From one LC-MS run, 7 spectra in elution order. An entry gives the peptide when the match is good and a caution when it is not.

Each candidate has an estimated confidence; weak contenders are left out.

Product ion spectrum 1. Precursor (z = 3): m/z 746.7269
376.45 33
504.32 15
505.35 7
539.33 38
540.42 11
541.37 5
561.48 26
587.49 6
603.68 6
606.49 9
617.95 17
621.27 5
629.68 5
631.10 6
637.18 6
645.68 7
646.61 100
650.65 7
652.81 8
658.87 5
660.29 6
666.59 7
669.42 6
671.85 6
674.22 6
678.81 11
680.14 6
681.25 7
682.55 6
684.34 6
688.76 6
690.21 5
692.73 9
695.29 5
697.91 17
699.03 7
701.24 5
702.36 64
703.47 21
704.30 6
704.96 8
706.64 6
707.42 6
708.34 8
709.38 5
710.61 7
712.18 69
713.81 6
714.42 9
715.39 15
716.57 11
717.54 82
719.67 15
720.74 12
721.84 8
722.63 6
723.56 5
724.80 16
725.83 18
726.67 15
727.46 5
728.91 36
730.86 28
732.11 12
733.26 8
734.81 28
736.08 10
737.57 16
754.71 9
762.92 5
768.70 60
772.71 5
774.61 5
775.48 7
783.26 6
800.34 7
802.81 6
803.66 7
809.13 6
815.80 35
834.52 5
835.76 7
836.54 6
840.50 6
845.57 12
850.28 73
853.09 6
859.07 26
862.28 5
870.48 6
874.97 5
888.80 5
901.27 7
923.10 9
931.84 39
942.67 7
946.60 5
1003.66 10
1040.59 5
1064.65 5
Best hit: (tmt)-HYNAWYGLGMIYYK(tmt) as its M+1 isotope
Match probability: 99%
Not ruled out: none
Cleavages seen: 9 of 13; Order not fixed by the main ion series: H1-A4, W5-Y6
Labelled peaks:
* 376.45 = y1
* 539.33 = y2
* 540.42 = y2 isotope
* 561.48 = b7^2+
* 617.95 = b8^2+
* 646.61 = b9^2+
* 702.36 = y3
* 703.47 = y3 isotope
* 712.18 = b10^2+
* 715.39 = b4
* 768.70 = b11^2+
* 815.80 = y4
* 850.28 = b12^2+
* 931.84 = b13^2+
* 946.60 = y5
* 1003.66 = y6
* 1064.65 = b6

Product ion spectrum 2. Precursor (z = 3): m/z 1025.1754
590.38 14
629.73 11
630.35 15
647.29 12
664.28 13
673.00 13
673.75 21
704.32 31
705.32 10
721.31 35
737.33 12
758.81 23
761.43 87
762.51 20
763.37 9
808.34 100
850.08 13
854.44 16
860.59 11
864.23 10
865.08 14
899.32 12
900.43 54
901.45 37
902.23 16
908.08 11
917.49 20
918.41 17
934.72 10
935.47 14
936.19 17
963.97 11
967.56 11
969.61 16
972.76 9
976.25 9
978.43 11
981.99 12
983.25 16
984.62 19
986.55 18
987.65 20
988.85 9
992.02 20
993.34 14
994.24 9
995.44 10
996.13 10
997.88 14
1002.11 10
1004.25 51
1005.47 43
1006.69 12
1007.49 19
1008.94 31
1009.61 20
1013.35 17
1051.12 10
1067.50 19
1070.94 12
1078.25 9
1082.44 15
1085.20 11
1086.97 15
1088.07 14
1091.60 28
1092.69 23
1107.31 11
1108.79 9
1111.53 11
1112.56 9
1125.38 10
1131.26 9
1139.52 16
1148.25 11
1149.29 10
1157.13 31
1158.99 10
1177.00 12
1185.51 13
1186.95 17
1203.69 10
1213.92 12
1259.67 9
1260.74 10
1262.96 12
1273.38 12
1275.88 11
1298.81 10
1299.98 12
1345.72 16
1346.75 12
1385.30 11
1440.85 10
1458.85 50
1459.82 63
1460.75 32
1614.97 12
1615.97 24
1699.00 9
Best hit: (tmt)-ESGFSYPNFSLPAAN(deam)GLSSGVGGGGGK(ac)MR
Match probability: 65%
Not ruled out: (tmt)-ESGFSYPNFSLPAANGLSSGVGGGGGK(ac)MR as its M+1 isotope (prob. 15%); (tmt)-ESGFSYPN(deam)FSLPAANGLSSGVGGGGGK(ac)MR (prob. 10%)
Labelled peaks, assuming the first:
* 590.38 = y5
* 647.29 = y6
* 704.32 = y7
* 705.32 = y7 isotope
* 737.33 = b5
* 761.43 = y8
* 762.51 = y8 isotope
* 808.34 = y18^2+
* 860.59 = y9
* 865.08 = y19^2+
* 900.43 = b6
* 901.45 = b6 isotope
* 917.49 = y10
* 935.47 = b16^2+
* 981.99 = y21^2+
* 986.55 = y11-H2O
* 992.02 = b17^2+
* 1004.25 = y11
* 1091.60 = y12
* 1092.69 = y12 isotope
* 1111.53 = b8
* 1112.56 = b8 isotope
* 1157.13 = b21^2+
* 1299.98 = b26^2+
* 1345.72 = b10
* 1346.75 = b10 isotope
* 1458.85 = b11
* 1615.97 = y18

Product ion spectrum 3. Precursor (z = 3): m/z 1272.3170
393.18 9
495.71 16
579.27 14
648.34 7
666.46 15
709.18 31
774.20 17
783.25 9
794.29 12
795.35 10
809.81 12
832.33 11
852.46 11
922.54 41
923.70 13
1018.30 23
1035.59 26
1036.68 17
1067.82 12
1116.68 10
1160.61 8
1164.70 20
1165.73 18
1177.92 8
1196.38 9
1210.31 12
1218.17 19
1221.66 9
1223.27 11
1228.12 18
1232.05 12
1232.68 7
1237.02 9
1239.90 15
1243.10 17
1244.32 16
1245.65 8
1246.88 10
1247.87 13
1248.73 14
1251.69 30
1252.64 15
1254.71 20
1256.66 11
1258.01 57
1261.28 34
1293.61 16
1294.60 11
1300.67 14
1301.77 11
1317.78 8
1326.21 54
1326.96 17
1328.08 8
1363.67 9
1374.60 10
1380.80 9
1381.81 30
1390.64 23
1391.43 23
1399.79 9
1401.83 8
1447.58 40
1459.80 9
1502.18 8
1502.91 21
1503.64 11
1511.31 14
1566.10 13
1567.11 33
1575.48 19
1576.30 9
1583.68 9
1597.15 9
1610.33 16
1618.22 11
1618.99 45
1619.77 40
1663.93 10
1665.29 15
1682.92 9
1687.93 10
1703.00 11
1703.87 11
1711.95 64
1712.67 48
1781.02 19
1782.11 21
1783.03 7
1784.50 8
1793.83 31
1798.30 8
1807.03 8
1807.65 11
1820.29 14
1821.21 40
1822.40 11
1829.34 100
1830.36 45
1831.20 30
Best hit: (tmt)-YWSQQIEESTTVVTTQ(deam)SAEVGAAETTLTELRR
Match probability: 75%
Not ruled out: (tmt)-YWSQQIEESTTVVTTQSAEVGAAETTLTELRR as its M+1 isotope (prob. 10%)
Labelled peaks, assuming the first:
* 393.18 = b1
* 579.27 = b2
* 648.34 = b3-H2O
* 666.46 = b3
* 709.18 = y13^2+
* 794.29 = b4
* 852.46 = y16^2+
* 922.54 = b5
* 923.70 = b5 isotope
* 1018.30 = y19^2+
* 1035.59 = b6
* 1036.68 = b6 isotope
* 1067.82 = y20^2+
* 1164.70 = b7
* 1165.73 = b7 isotope
* 1218.17 = y23^2+
* 1293.61 = b8
* 1294.60 = b8 isotope
* 1300.67 = y12-NH3
* 1301.77 = y12-NH3 isotope
* 1317.78 = y12
* 1326.21 = y25^2+
* 1363.67 = b9-NH3
* 1380.80 = b9
* 1390.64 = y26^2+
* 1399.79 = y13-NH3
* 1447.58 = y27^2+
* 1502.18 = y28-H2O^2+
* 1511.31 = y28^2+
* 1575.48 = y29^2+
* 1618.99 = y30^2+
* 1663.93 = b12-H2O
* 1711.95 = y31^2+
* 1781.02 = b13
* 1782.11 = b13 isotope
* 1821.21 = b31^2+

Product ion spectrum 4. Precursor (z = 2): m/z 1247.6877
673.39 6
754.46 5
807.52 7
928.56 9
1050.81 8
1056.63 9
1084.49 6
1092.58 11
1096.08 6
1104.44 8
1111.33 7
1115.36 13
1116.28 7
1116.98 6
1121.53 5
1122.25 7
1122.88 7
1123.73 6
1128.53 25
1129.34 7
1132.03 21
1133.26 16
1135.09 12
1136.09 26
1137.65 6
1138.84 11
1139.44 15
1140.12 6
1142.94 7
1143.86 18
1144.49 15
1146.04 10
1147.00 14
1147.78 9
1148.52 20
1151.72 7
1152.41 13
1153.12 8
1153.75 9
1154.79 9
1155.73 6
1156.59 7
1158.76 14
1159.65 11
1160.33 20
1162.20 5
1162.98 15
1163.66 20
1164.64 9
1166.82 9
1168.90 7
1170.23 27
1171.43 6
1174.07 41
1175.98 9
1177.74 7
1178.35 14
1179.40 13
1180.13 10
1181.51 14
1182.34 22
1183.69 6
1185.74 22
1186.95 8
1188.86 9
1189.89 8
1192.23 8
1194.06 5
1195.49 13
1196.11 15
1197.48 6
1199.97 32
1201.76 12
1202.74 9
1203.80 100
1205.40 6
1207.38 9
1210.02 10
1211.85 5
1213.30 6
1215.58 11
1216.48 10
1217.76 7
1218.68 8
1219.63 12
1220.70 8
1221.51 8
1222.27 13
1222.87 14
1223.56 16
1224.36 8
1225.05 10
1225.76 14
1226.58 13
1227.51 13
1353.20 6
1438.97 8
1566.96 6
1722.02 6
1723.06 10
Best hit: (tmt)-LTAASVGVQGSGWGWLGFNK(tmt) as its M+1 isotope
Match probability: 70%
Not ruled out: none of these (prob. 30%)
Labelled peaks:
* 673.39 = b5
* 754.46 = b6-H2O
* 807.52 = y5
* 928.56 = b8
* 1056.63 = b9
* 1183.69 = b11-NH3
* 1218.68 = y8-H2O
* 1219.63 = y8-NH3
* 1220.70 = y8-NH3 isotope
* 1722.02 = y14

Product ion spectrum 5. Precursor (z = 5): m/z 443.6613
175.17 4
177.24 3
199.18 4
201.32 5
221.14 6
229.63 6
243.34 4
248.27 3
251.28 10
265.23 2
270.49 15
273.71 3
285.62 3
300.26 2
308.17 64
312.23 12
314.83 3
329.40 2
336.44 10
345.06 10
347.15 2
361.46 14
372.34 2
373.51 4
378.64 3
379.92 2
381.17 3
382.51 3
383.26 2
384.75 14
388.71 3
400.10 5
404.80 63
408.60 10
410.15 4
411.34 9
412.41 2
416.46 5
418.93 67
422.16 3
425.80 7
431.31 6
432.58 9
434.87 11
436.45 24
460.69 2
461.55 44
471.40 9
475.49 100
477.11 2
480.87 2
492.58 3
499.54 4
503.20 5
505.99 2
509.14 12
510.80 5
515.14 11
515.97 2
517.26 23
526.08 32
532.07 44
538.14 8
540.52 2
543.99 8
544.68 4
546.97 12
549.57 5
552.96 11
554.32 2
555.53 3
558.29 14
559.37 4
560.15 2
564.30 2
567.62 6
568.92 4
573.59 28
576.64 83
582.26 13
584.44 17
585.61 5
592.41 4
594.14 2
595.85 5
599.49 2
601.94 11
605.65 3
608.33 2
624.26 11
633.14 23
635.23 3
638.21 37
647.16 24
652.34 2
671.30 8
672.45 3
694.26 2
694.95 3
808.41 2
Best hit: (tmt)-GLALHDILTEIHLFVHR as its M+1 isotope
Match probability: 99%
Not ruled out: none
Cleavages seen: 14 of 16; Order not fixed by the main ion series: G1-A3
Labelled peaks:
* 175.17 = y1
* 312.23 = y2
* 336.44 = y5^2+
* 361.46 = b5^2+
* 384.75 = y9^3+
* 404.80 = y6^2+
* 411.34 = y3
* 412.41 = y3 isotope
* 418.93 = b6^2+
* 461.55 = y7^2+
* 471.40 = b3
* 475.49 = b7^2+
* 515.14 = b12^3+
* 526.08 = y8^2+
* 532.07 = b8^2+
* 552.96 = b13^3+
* 558.29 = y4
* 559.37 = y4 isotope
* 573.59 = b9-H2O^2+
* 576.64 = y9^2+
* 584.44 = b4
* 585.61 = b4 isotope
* 601.94 = b14^3+
* 633.14 = y10^2+
* 647.16 = b10^2+
* 671.30 = y5
* 672.45 = y5 isotope
* 808.41 = y6

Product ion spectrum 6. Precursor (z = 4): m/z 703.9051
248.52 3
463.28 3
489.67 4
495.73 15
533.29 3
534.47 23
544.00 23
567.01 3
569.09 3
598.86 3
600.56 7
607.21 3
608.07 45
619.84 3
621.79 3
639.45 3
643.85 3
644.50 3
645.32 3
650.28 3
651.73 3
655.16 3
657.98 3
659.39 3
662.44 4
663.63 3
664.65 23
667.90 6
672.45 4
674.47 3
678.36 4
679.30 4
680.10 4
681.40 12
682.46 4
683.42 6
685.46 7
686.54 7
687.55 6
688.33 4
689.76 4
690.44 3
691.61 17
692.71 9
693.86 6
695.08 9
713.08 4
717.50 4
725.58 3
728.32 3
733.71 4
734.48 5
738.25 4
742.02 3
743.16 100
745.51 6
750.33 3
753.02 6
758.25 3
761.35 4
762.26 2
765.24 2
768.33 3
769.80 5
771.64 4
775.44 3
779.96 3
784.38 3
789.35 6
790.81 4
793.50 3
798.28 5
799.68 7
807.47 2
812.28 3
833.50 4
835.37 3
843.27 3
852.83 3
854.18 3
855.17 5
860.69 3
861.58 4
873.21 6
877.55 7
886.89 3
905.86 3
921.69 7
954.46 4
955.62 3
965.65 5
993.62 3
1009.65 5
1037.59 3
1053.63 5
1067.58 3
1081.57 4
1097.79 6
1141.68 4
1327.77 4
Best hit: (tmt)-AITYFEIFLPTSLPPELHHK(tmt) as its M+1 isotope
Match probability: 99%
Not ruled out: none
Cleavages seen: 6 of 19; Order not fixed by the main ion series: A1-Y4, F5-E6, P10-L13, P14-K20
Labelled peaks:
* 495.73 = y11^3+ or y6^2+
* 534.47 = b7^2+
* 544.00 = y7^2+
* 608.07 = b8^2+
* 664.65 = b9^2+
* 678.36 = b4
* 743.16 = y11^2+
* 954.46 = b6
* 955.62 = b6 isotope
* 1327.77 = b9

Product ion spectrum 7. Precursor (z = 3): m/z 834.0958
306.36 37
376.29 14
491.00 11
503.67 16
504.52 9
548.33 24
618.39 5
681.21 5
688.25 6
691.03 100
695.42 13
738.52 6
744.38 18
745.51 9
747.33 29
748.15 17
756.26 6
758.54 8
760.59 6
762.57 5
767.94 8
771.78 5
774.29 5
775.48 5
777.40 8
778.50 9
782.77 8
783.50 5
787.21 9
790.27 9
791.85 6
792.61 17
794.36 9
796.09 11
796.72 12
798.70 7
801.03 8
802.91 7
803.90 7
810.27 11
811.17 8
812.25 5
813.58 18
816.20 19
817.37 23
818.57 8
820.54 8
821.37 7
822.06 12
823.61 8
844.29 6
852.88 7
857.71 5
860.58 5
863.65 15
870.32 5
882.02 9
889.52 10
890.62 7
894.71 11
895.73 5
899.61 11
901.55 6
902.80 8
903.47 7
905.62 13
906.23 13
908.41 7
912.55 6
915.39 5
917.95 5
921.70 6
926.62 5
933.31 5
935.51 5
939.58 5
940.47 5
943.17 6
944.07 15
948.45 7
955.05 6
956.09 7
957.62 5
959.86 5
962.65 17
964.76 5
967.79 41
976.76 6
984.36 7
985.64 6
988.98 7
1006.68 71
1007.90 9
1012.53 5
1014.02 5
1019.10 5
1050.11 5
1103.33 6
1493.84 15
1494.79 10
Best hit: (tmt)-DGYIM(ox)MFNYLPITFGDK(tmt) as its M+1 isotope
Match probability: 60%
Not ruled out: (tmt)-DGYIMM(ox)FNYLPITFGDK(tmt) as its M+1 isotope (prob. 40%)
Labelled peaks, assuming the first:
* 376.29 = y1
* 548.33 = y3
* 691.03 = b9^2+
* 695.42 = y4
* 747.33 = b10^2+
* 778.50 = y5-H2O
* 796.09 = b11^2+
* 967.79 = b14-H2O^2+ or y14^2+
* 1006.68 = y7
* 1493.84 = b10
* 1494.79 = b10 isotope

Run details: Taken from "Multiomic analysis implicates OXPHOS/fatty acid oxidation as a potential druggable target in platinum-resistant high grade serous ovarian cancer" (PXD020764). Organism: Homo sapiens. Experimental condition: material: cells; health: high grade serous ovarian cancer; extract: acetyl-lysine peptide enrichment (acetylome); multiplexed conditions: cell line pairs (platinum-sensitive and resistant), carboplatin 8 h, 24 h or vehicle, plus bridge channel. Digestion protease: trypsin. Instrument: Orbitrap Fusion, CID. The fragment scans are low resolution (about ±0.5 m/z).